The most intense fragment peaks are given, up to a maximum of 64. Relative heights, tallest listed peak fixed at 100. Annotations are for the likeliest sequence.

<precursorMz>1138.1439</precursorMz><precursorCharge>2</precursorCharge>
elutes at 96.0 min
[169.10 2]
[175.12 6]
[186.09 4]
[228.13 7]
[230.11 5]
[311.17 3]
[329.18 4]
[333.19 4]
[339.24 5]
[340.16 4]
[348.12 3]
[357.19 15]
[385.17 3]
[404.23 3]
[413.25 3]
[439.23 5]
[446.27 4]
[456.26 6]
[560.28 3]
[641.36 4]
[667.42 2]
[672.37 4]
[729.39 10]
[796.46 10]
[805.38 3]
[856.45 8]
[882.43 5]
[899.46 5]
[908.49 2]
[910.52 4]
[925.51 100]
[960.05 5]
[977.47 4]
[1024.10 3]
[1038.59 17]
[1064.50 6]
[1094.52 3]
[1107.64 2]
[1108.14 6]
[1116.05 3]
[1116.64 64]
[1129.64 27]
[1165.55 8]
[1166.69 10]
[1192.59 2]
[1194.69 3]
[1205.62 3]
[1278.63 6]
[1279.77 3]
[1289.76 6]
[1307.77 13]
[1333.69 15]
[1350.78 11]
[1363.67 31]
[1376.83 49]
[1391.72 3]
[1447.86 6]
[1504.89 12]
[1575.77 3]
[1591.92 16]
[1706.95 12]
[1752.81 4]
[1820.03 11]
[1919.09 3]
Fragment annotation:
175.12: y1 +R
446.27: y4 +TLG
672.37: y6 +PE
729.39: y7 +G
925.51: y9 +PV
1038.59: y10 +I
1166.69: y11 +K
1279.77: y12 +I
1376.83: y13 +P
1447.86: y14 +A
1504.89: y15 +G
1591.92: y16 +S
796.46: y16^2
1706.95: y17 +D
1820.03: y18 +L
910.52: y18^2
1919.09: y19 +V
960.05: y19^2
186.09: b2 +GQ
357.19: b3 +K[+43.0058]
456.26: b4 +V
899.46: b9
1350.78: b13
908.49: y9-NH3
340.16: b3-NH3
439.23: b4-NH3
882.43: b9-NH3
1129.64: parent-NH3^2
169.10: internal AP
339.24: internal PIK
385.17: internal GPET
Sequences that fit: {"GQK[+43.0058]VLDSGAPIKIPVGPETLGR": 0.75, "[+43.0058]-GQKVLDSGAPIKIPVGPETLGR": 0.15}
The fragments leave the site open.
Protein: ATP synthase F(1) complex subunit beta, mitochondrial (ATP5F1B, P06576) | Residues: 122-143 | Species: Homo sapiens

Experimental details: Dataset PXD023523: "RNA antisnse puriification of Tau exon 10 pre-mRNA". The analysed material came from Homo sapiens. Sample conditions: strain: SH-SY5Y; material: cells; genotype: stably expressing Tau minigene; treatment: GAPDH mRNA probe pull-down (control); extract: RNA antisense purification after UV crosslinking. For digestion, trypsin was used. Spectra from Q Exactive HF, fragmentation method HCD.